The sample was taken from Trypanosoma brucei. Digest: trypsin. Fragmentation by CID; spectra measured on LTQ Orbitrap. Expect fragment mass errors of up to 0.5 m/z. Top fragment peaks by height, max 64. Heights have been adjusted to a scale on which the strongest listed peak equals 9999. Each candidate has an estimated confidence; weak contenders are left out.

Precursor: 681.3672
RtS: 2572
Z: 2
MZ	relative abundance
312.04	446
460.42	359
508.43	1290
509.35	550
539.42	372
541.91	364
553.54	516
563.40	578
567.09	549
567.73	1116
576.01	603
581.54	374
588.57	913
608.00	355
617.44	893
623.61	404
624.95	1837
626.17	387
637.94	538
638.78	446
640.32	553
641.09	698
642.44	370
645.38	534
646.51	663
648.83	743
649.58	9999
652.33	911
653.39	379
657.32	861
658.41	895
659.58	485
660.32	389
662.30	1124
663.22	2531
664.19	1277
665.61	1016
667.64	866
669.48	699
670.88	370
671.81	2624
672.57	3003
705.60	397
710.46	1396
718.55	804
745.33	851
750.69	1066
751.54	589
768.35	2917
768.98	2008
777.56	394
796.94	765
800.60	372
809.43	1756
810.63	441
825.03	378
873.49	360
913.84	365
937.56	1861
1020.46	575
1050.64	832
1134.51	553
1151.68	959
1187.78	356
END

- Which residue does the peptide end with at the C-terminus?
  The residue is arginine (R).

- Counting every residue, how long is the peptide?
  A total of 11 residues.

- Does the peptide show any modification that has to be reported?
  Yes, record oxidation on M7 and oxidation on M10.

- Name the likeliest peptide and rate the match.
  {"LPTLQVM(ox)QLM(ox)R": "confident, 99%"}

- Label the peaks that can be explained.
  y4 = 563.40, y5 = 710.46, y6 = 809.43, y7 = 937.56, y8 = 1050.64, y9 = 1151.68, y10 2+ = 624.95, b5 = 553.54, b10 = 1187.78, precursor-H2O 2+ = 672.57, y6 13C = 810.63